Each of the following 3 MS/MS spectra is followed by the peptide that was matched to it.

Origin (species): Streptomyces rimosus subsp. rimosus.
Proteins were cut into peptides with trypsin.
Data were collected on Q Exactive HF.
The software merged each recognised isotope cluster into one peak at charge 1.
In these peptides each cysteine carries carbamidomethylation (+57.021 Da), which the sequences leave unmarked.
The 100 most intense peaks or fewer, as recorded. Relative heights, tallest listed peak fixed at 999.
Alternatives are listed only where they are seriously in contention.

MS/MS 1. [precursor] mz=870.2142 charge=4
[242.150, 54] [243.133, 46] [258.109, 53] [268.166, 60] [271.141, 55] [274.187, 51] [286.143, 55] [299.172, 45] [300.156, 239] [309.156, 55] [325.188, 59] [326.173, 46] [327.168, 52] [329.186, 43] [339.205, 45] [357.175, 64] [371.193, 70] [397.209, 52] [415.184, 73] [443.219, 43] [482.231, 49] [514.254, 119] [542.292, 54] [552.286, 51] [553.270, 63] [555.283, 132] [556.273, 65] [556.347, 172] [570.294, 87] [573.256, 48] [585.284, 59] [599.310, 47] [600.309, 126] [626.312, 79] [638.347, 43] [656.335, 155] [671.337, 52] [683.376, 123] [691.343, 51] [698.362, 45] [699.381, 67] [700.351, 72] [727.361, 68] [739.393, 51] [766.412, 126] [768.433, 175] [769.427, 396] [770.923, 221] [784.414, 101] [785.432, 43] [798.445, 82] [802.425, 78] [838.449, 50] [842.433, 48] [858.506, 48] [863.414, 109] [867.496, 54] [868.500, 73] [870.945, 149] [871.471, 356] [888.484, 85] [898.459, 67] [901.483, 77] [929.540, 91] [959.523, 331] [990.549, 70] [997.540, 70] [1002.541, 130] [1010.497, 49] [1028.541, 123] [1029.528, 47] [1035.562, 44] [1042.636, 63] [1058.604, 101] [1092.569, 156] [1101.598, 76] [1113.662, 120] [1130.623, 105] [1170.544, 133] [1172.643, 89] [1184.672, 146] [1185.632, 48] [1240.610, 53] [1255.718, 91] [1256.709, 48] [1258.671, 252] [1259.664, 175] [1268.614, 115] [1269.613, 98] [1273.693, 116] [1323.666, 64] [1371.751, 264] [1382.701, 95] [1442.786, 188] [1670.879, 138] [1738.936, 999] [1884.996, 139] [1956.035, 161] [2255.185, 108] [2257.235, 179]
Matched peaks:
mz,ion
769.427,y14-H2O 2+
959.523,y8
1371.751,y12
1258.671,y11
300.156,int. ALD
1442.786,y13
1259.664,y11 isotope
1956.035,y18
1092.569,b12-H2O
1884.996,y17
1670.879,y15
555.283,int. PAGTLD
766.412,b8-H2O
683.376,b7
2255.185,y21
784.414,b8
1058.604,y9
570.294,b6
888.484,y7
415.184,int. VAED
371.193,int. AALD
553.270,b6-NH3
271.141,b3
286.143,int. ADV
242.150,int. AVA
542.292,a6
327.168,int. TPAG
552.286,b6-H2O
482.231,b5-NH3
Shortlist:
1. QAALDAITPAGTLDALADVDLAIEAVAEDLEVKR (confidence 0.90)
Chemical formula: C151H253N39O54; Mass error: +0.8 ppm; Source protein: 3-hydroxybutyryl-CoA dehydrogenase (mmgB1, A0ABY3YV66); Precursor neutral mass: 3476.828 Da

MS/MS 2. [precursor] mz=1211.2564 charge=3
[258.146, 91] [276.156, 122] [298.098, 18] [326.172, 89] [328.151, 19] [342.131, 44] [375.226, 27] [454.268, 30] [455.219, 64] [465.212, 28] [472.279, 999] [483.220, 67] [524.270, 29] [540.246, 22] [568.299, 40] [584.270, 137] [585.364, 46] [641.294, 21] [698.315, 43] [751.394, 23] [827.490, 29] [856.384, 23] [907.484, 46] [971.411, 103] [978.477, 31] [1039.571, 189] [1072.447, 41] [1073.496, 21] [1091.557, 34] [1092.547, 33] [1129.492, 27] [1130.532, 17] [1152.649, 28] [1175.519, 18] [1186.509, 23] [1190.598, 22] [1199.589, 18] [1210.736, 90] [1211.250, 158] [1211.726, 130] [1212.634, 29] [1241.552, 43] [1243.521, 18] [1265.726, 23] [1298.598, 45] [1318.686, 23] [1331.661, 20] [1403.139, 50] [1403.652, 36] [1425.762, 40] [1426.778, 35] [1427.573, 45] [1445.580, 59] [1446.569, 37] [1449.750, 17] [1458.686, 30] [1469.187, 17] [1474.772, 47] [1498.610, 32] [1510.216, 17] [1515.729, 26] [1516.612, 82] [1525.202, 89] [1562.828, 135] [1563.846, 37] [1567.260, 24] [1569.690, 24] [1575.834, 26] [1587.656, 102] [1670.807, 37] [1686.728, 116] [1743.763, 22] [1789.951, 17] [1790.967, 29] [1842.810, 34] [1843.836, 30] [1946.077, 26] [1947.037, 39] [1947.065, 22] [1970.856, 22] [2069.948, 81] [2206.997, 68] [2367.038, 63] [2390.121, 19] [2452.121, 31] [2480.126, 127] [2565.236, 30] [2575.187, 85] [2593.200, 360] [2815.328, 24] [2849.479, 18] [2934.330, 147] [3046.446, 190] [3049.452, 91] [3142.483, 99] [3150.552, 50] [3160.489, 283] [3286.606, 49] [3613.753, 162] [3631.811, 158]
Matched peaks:
mz,ion
472.279,y4
2593.200,b28
3160.489,b33
1039.571,y9
2934.330,b31
584.270,b5
1562.828,y13
2480.126,b27
276.156,y2
1686.728,b19
971.411,b10
1587.656,b18
3142.483,b33-H2O
258.146,y2-H2O
326.172,int. LPD
2575.187,b28-H2O
1516.612,b17
2069.948,b24
2206.997,b25
483.220,b4
2367.038,b26
1445.580,b16
1403.139,b30 2+
3286.606,y34
585.364,y5
1427.573,b16-H2O
342.131,int. PDE
698.315,b7
1072.447,b11
568.299,int. PDELI
1425.762,y12
1403.652,b30 2+ isotope
1426.778,y12 isotope
1842.810,b21
1498.610,b17-H2O
2452.121,a27
454.268,y4-H2O
827.490,y7
1790.967,y16 isotope
524.270,int. HCLL
1152.649,y10
465.212,b4-H2O
1129.492,b12
375.226,y3
1946.077,y18
1515.729,y32-H2O 2+
856.384,b9
1265.726,y11
1186.509,b13
1947.065,y18 isotope
1743.763,b20
1970.856,b23
641.294,b6
328.151,b3-H2O
298.098,int. HC
1243.521,b14
1789.951,y16
Shortlist:
1. (ac)-TTTHTGGGTDTGGGSDAAVGVGAVHCLLPDELIPVEK (confidence 0.99)
Chemical formula: C153H247N43O57S; Mass error: +0.1 ppm; Source protein: 3-oxoacyl-[acyl-carrier-protein] synthase 3 (fabH1, A0ABY3YY91); Precursor neutral mass: 3630.747 Da

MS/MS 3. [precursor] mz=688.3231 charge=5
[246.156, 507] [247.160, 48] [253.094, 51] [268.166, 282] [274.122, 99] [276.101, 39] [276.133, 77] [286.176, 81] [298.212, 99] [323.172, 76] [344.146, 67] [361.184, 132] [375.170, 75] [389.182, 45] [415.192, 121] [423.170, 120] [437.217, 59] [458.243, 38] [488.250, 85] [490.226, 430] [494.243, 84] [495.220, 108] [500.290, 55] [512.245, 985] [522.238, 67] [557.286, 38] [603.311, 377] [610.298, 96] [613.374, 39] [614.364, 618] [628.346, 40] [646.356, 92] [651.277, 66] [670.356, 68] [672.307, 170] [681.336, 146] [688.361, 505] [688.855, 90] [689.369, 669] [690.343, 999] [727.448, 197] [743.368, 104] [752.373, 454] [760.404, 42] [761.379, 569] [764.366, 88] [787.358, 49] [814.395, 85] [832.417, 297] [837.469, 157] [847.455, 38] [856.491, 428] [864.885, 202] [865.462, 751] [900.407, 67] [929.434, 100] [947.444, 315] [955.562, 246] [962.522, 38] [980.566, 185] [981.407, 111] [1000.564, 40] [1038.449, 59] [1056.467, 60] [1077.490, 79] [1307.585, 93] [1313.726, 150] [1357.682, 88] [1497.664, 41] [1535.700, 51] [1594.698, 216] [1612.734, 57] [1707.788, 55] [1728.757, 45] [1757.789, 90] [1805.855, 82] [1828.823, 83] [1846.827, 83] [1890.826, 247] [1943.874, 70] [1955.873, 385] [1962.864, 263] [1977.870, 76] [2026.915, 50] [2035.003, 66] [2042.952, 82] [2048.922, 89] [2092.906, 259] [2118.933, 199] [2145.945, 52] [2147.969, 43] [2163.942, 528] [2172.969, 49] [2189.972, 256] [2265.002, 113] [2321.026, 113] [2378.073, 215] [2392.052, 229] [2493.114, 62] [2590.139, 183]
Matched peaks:
mz,ion
690.343,y6
761.379,y7
246.156,y2
490.226,y4
603.311,y5
947.444,y9
832.417,y8
268.166,b3-H2O
2378.073,b22
361.184,y3
743.368,y7-H2O
929.434,y9-H2O
274.122,int. AMA
488.250,b5
2042.952,b19-H2O
286.176,b3
375.170,int. TAMA
344.146,int. DLD
247.160,y2 isotope
276.101,int. GSM
Shortlist:
1. LTAMAYPEGHPYHHTPIGSMADLDAASLEDAR (confidence 0.90)
Chemical formula: C149H225N41O49S2; Mass error: -0.7 ppm; Source protein: Protease 3 (ptrA1, A0ABY3YYB7); Precursor neutral mass: 3436.579 Da